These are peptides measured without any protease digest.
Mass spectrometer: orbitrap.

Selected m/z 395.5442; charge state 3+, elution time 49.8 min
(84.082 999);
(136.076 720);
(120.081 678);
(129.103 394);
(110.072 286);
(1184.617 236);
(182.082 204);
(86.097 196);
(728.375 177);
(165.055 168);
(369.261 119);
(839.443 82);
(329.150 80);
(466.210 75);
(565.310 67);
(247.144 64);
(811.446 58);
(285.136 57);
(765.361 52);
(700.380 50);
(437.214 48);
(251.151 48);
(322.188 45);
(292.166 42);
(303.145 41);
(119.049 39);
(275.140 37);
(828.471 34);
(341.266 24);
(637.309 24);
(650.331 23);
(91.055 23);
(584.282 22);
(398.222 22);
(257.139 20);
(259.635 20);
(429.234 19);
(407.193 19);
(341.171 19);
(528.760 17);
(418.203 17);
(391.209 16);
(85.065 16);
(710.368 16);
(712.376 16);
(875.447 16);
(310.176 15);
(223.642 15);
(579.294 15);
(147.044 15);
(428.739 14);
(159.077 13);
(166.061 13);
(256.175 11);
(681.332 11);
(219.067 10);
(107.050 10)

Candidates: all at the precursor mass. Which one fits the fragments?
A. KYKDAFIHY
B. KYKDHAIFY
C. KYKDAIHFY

C fits best.

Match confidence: high, 99%
What each peak is: 84.082 [Imm-K-NH3]; 136.076 [Imm-Y]; 120.081 [Imm-F]; 110.072 [Imm-H]; 1184.617 [p]; 182.082 [y1]; 86.097 [Imm-L/I]; 839.443 [b7-NH3]; 329.150 [y2]; 466.210 [y3]; 285.136 [internal-HF]; 765.361 [y6]; 437.214 [internal-DAIH]; 251.151 [internal-IH]; 322.188 [internal-AIH]; 292.166 [b2]; 275.140 [b2-NH3]; 650.331 [y5]; 398.222 [internal-IHF]; 257.139 [internal-HF-CO]; 259.635 [b4-NH3^2]; 407.193 [internal-YKD]; 528.760 [y8^2]; 875.447 [y7-H2O]; 579.294 [y4]; 428.739 [b7^2]